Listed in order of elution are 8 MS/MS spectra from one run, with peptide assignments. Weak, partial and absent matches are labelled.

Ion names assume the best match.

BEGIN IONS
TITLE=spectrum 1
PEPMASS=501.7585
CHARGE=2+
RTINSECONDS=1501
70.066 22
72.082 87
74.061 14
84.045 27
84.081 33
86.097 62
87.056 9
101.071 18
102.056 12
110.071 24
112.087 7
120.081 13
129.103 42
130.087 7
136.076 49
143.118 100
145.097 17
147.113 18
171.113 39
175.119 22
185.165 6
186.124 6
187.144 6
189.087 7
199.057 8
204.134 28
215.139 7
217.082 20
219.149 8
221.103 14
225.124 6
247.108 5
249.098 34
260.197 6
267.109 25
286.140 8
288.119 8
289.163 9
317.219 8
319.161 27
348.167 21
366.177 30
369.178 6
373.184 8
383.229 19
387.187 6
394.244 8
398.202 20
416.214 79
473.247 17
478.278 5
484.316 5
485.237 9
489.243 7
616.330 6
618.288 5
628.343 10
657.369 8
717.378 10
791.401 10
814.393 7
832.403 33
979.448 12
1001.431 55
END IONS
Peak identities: 147.113 y1, 204.134 y2, 319.161 y3, 416.214 y4, 616.330 y6, 717.378 y7, 832.403 y8, 171.113 b2, 286.140 b3, 387.187 b4, 129.103 y1-H2O, 130.087 y1-NH3, 186.124 y2-H2O, 398.202 y4-H2O, 485.237 y5-H2O, 814.393 y8-H2O, 369.178 b4-H2O, 143.118 a2, 187.144 TI-CO internal, 189.087 DT-CO internal, 215.139 TI internal, 217.082 DT internal, 70.066 P immonium, 72.082 V immonium, 74.061 T immonium, 84.081 K-NH3 immonium, 86.097 L/I immonium
Shortlist:
1) AVDTISPN[+0.9840]GK 99%
Modifications: deamidation on N8
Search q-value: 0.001

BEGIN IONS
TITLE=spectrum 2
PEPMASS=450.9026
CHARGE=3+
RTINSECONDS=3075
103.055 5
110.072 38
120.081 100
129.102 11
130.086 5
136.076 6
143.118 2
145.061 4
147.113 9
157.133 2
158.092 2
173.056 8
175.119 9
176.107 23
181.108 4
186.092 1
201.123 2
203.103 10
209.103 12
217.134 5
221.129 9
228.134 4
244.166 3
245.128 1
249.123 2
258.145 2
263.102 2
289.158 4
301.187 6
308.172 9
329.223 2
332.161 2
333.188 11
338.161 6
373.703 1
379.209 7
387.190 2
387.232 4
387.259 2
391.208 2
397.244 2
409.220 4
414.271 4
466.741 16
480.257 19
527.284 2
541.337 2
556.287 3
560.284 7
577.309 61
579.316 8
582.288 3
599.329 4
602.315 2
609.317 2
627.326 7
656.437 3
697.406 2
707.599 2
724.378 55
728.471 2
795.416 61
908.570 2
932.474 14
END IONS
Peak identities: 175.119 y1, 333.188 y3, 480.257 y4, 577.309 y5, 289.158 y5++, 724.378 y6, 795.416 y7, 932.474 y8, 466.741 y8++, 602.315 y11++, 249.123 b2, 556.287 b5, 627.326 b6, 158.092 y1-NH3, 560.284 y5-NH3, 609.317 b6-H2O, 221.129 a2, 599.329 a6, 181.108 HA-CO internal, 209.103 HA internal, 217.134 FP-CO internal, 245.128 FP internal, 308.172 GIH internal, 332.161 PFS internal, 379.209 GIHA internal, 409.220 TGIH internal, 110.072 H immonium, 120.081 F immonium
Shortlist:
1) FTGIHAFPFSAR 99%
Modifications: none
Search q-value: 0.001

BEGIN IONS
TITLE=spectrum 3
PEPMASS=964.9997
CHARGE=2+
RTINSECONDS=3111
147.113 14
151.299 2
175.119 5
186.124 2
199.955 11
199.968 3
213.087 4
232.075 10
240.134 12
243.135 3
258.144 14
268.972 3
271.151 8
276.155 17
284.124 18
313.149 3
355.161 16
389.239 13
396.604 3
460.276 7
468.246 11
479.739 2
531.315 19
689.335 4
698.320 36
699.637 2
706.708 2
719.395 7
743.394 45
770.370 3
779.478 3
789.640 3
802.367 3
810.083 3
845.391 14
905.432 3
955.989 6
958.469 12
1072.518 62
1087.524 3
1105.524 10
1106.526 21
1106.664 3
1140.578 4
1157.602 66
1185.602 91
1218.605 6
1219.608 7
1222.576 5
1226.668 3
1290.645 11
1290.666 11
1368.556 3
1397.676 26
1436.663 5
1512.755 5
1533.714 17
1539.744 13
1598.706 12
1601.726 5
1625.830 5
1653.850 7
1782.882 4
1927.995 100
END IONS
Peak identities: 147.113 y1, 276.155 y2, 389.239 y3, 460.276 y4, 531.315 y5, 743.394 y7, 271.151 b2, 698.320 b7, 845.391 b8, 958.469 b9, 479.739 b9++, 1072.518 b10, 1185.602 b11, 1397.676 b13, 1539.744 b15, 258.144 y2-H2O, 1157.602 a11, 955.989 prec-NH3++, 1927.995 prec, 213.087 PD internal, 243.135 IE internal, 284.124 PDA internal, 313.149 PAGS internal, 355.161 PDAA internal, 468.246 PDAAI internal
Shortlist:
1) RNPAGSDFINIPDAAIEK at M+1 99%
Modifications: none
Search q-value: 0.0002

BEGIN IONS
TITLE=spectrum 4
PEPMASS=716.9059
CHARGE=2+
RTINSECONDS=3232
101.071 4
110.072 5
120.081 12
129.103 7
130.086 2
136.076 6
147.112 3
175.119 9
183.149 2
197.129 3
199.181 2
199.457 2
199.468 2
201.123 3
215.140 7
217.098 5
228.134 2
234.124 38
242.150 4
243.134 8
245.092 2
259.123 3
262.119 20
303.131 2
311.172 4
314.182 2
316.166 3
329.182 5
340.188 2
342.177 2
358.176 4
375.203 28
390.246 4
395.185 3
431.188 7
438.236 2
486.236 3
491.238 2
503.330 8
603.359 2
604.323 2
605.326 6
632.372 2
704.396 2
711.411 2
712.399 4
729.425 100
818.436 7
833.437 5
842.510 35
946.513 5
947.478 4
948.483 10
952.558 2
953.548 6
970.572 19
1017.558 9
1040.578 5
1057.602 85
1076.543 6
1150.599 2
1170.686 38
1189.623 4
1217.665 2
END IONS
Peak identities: 175.119 y1, 390.246 y3, 503.330 y4, 632.372 y5, 729.425 y6, 842.510 y7, 970.572 y8, 1057.602 y9, 1170.686 y10, 262.119 b2, 375.203 b3, 711.411 y6-H2O, 712.399 y6-NH3, 952.558 y8-H2O, 953.548 y8-NH3, 1040.578 y9-NH3, 245.092 b2-NH3, 358.176 b3-NH3, 234.124 a2, 201.123 LS internal, 215.140 EL-CO internal, 242.150 QL internal, 243.134 EL internal, 311.172 LSQ-H2O internal, 329.182 LSQ internal, 340.188 LPE internal, 101.071 Q immonium, 120.081 F immonium
Shortlist:
1) NFLSQLPELSKR at M+1 99%
Modifications: none
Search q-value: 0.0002

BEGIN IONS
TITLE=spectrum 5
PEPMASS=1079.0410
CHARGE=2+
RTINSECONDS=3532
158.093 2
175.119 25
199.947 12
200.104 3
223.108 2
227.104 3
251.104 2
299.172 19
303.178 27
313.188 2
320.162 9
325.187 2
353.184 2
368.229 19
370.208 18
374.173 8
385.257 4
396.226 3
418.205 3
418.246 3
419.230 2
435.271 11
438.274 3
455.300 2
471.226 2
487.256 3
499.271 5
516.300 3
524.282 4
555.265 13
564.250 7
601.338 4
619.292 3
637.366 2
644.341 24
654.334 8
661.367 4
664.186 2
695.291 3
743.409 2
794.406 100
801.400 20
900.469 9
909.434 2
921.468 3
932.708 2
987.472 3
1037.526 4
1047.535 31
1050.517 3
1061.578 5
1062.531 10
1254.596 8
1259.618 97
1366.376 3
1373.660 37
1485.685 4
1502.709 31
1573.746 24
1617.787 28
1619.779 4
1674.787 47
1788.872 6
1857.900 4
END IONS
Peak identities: 175.119 y1, 303.178 y3, 418.205 y4, 555.265 y5, 654.334 y6, 801.400 y7, 900.469 y8, 1047.535 y9, 1259.618 y11, 1373.660 y12, 1502.709 y13, 1573.746 y14, 1674.787 y15, 299.172 b3, 370.208 b4, 158.093 y1-NH3, 1485.685 y13-NH3, 353.184 b4-NH3, 637.366 b7-H2O, 200.104 QA internal, 313.188 LQA internal
Shortlist:
1) GLQALTAENPDFVFVHDGAR 99%
Modifications: none
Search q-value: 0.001

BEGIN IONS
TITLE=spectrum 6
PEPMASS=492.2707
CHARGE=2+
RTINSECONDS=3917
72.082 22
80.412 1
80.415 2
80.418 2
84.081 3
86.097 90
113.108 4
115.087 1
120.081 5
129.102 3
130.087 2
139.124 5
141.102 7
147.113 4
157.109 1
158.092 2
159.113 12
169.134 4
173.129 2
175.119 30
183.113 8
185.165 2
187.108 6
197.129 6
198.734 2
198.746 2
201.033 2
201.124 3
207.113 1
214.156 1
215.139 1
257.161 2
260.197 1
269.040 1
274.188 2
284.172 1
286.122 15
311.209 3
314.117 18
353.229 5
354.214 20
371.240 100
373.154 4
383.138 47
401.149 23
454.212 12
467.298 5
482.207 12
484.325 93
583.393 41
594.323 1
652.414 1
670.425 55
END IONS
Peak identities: 175.119 y1, 274.188 y2, 371.240 y3, 484.325 y4, 583.393 y5, 670.425 y6, 201.033 b2, 314.117 b3, 401.149 b4, 157.109 y1-H2O, 158.092 y1-NH3, 257.161 y2-NH3, 353.229 y3-H2O, 354.214 y3-NH3, 467.298 y4-NH3, 652.414 y6-H2O, 383.138 b4-H2O, 482.207 b5-H2O, 286.122 a3, 373.154 a4, 159.113 SV-CO internal, 169.134 PV-CO internal, 173.129 LS-CO internal, 183.113 LS-H2O internal, 187.108 SV internal, 197.129 PV internal, 201.124 LS internal, 72.082 V immonium, 86.097 L/I immonium
Shortlist:
1) C[+39.9949]GLSVIPVR 75%
2) anything else 25%

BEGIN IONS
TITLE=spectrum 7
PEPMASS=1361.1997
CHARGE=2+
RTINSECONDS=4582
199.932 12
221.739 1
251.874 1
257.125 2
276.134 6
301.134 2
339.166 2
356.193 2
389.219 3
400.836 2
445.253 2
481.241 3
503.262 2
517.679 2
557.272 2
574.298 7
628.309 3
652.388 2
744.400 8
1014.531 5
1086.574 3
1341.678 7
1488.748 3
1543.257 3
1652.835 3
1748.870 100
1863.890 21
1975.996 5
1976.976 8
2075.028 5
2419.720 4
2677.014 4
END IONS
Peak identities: 445.253 y4, 1014.531 y10, 1341.678 y14, 1488.748 y15, 1748.870 y17, 1863.890 y18, 276.134 b2, 389.219 b3, 503.262 b4, 574.298 b5, 744.400 b7, 1976.976 b19, 557.272 b5-NH3, 628.309 b6-NH3, 257.125 NAA internal, 356.193 QLN internal
Shortlist:
1) FQLNAAVIDPYFGQAAAQAAVENVGR at M+1 90%
Modifications: none
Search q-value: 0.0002

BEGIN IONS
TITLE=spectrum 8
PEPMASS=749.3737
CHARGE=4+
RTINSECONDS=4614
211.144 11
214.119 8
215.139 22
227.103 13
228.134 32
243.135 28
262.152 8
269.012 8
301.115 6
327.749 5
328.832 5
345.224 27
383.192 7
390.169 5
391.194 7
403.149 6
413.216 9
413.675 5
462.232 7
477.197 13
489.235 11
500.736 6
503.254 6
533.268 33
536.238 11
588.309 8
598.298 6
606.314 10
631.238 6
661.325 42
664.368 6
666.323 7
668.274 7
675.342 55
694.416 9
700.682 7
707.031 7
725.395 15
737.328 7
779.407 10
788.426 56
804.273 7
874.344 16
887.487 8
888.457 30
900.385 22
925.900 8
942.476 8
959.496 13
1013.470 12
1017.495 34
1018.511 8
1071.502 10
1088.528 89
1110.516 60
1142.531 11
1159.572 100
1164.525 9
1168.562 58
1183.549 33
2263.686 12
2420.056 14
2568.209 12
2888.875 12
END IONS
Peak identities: 503.254 y4, 666.323 y5, 779.407 y6, 942.476 y7, 1071.502 y8, 1168.562 y9, 1183.549 b10, 477.197 b8-H2O++, 1017.495 b18-H2O++
Shortlist:
1) HHEHDVESVLPEVGIFPEYLYQAER at M+1 90%
Modifications: none
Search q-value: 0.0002

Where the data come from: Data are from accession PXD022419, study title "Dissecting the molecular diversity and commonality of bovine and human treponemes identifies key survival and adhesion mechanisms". Sample details: organism: Treponema phagedenis; material: cell pellet. Protein digestion was performed with trypsin. Instrument = Q Exactive.